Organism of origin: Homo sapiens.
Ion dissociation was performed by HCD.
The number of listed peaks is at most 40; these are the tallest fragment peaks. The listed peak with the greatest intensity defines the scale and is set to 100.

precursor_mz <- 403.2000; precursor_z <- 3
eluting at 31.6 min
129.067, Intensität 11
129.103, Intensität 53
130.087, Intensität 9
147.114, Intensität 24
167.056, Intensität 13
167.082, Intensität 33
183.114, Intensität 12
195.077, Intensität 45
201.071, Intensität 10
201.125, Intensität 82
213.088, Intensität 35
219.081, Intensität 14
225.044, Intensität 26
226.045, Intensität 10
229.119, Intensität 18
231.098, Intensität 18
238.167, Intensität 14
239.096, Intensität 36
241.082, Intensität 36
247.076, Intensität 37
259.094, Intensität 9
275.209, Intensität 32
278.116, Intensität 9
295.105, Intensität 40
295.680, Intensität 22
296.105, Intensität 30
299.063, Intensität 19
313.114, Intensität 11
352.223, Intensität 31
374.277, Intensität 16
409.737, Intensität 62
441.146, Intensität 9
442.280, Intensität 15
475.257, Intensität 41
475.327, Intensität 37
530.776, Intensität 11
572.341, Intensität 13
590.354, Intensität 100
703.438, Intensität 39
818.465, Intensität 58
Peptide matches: {"EEMDIDTVKK": "very likely"}
Mods: none
Molecular formula: C50H86N12O20S
Calculated monoisotopic mass: 1206.5802 Da
Intensity explained: 69%
Measured neutral mass: 1206.578 Da
Stretches of unproven order: none
Annotation: y5 at 590.354 | internal-TV at 201.125 | y7++ at 409.737 | y7 at 818.465 | y1-H2O at 129.103 | y8++ at 475.257 | y6 at 703.438 | y4 at 475.327 | internal-MD at 247.076 | b2-H2O at 241.082 | y2 at 275.209 | y6++ at 352.223 | y1 at 147.114 | y5++ at 295.680 | a2 at 231.098 | internal-DI at 229.119 | y3 at 374.277 | y4++ at 238.167 | internal-MD-CO at 219.081 | y5-H2O at 572.341 | internal-TV-H2O at 183.114 | y9-H2O++ at 530.776 | b2 at 259.094 | y1-NH3 at 130.087